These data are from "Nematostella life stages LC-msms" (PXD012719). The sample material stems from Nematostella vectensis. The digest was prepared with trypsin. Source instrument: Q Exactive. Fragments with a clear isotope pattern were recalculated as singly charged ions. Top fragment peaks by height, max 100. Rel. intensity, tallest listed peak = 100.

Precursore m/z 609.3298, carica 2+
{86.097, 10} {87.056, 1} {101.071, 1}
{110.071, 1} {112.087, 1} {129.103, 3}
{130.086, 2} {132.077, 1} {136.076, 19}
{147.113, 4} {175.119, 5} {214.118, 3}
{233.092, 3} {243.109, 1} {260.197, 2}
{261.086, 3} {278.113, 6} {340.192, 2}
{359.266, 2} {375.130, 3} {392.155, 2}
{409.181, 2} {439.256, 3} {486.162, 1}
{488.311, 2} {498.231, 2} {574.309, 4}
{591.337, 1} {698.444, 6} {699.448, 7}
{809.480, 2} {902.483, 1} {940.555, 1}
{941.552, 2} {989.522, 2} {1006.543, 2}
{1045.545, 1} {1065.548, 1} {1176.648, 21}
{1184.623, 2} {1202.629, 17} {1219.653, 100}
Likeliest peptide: YNNQPIEVLK, 0.99
PTMs: none
Calculated monoisotopic mass: 1216.6452 Da
Precursor mass error: -0.1 ppm
Matched intensity: 28%
Bonds covered: 7 of 9
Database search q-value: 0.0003
Protein match: Bleomycin hydrolase (NEMVEDRAFT_v1g86594, A7RM23)
Neutral mass: 1216.645 Da
Assigned peaks: 147.113 -> y1 | 260.197 -> y2 | 359.266 -> y3 | 488.311 -> y4 | 698.444 -> y6 | 940.555 -> y8 | 278.113 -> b2 | 392.155 -> b3 | 129.103 -> y1-H2O | 130.086 -> y1-NH3 | 809.480 -> y7-NH3 | 261.086 -> b2-NH3 | 375.130 -> b3-NH3 | 439.256 -> internal-PIEV | 86.097 -> imm. L/I | 87.056 -> imm. N | 101.071 -> imm. Q | 136.076 -> imm. Y